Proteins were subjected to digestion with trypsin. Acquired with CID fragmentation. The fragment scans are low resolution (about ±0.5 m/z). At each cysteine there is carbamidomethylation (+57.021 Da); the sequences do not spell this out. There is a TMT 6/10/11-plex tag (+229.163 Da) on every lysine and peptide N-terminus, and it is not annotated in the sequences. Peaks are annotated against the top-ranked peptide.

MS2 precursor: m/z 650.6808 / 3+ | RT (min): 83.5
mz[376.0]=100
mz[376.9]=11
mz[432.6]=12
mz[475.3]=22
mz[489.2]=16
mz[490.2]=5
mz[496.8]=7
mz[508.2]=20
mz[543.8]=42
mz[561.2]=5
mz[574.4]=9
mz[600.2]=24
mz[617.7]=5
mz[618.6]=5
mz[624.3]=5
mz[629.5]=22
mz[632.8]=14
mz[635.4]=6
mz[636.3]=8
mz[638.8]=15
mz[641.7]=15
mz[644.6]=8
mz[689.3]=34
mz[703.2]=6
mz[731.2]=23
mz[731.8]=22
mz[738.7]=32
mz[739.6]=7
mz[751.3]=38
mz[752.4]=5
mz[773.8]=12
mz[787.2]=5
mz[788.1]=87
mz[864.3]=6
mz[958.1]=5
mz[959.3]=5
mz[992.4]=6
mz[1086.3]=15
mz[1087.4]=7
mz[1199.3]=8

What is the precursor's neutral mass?
Applying (m/z − 1.00728) × 3 yields 1949.021 Da.

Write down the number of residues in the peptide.
The peptide is 13 residues long.

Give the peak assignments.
[(376.0, "y1"), (376.9, "y1 M+1"), (432.6, "y5++"), (489.2, "y2"), (490.2, "y2 M+1"), (496.8, "y7++"), (508.2, "b7++"), (543.8, "b8++"), (561.2, "y8++"), (600.2, "b9++"), (617.7, "y9++"), (636.3, "y3"), (644.6, "parent-H2O+++"), (731.2, "b11++"), (751.3, "y4"), (752.4, "y4 M+1"), (788.1, "b12++"), (864.3, "y5"), (992.4, "y7"), (1086.3, "b8"), (1087.4, "b8 M+1"), (1199.3, "b9")]

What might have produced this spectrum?
VEEENQGAIDM(ox)IK (confidence 99%)

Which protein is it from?
Cytospin-B (Specc1, Q5SXY1, Mus musculus), residues 497 to 509.

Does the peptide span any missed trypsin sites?
None present.

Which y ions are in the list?
y1, y2, y3, y4, y5, y7, y8 and y9.

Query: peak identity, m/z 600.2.
The peak at m/z 600.2 comes from b9++, that is, the first 9 residues (VEEENQGAI), charge 2+.